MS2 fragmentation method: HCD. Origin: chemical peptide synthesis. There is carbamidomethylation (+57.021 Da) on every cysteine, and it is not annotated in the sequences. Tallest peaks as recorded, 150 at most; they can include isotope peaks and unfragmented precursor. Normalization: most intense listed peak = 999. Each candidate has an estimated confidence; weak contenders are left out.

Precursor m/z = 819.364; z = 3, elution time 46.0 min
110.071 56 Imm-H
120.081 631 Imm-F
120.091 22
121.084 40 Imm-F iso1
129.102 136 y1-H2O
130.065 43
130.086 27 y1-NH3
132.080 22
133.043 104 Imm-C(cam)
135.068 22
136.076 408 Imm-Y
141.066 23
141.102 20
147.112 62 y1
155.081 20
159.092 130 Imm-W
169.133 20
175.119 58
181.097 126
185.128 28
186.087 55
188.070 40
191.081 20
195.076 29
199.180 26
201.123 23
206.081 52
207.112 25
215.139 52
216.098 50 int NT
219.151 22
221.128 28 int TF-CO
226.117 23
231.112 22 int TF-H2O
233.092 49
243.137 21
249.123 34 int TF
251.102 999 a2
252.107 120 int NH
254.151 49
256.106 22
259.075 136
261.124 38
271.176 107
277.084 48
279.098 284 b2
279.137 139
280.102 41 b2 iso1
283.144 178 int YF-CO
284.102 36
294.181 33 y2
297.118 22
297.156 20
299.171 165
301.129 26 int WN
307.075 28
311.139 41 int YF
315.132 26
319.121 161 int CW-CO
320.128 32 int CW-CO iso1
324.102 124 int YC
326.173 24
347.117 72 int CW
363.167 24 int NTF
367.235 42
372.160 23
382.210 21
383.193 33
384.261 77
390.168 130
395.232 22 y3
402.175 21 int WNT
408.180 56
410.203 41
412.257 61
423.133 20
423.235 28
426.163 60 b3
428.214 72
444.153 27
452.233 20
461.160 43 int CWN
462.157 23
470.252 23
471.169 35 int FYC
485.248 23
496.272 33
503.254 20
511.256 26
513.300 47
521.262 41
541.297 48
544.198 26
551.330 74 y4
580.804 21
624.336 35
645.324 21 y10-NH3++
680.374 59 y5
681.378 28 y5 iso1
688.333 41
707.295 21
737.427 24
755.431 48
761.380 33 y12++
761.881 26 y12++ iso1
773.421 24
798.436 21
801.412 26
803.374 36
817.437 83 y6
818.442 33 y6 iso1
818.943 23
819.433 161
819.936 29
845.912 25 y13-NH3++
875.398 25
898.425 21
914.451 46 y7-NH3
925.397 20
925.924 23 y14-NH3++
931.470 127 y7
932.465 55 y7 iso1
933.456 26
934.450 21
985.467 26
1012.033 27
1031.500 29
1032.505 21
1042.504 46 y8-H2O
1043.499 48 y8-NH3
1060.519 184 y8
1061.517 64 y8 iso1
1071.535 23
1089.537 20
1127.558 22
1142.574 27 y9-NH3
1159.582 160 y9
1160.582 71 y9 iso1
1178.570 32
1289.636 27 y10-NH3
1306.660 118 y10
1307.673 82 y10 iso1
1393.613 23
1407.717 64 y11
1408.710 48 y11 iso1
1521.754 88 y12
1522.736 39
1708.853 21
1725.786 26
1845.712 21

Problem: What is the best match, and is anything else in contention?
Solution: DYFYCWNTFVENHERTFK (confidence 0.99)

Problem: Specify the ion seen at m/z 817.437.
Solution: That peak, m/z 817.437, is y6: the last 6 residues (HERTFK), charge 1+.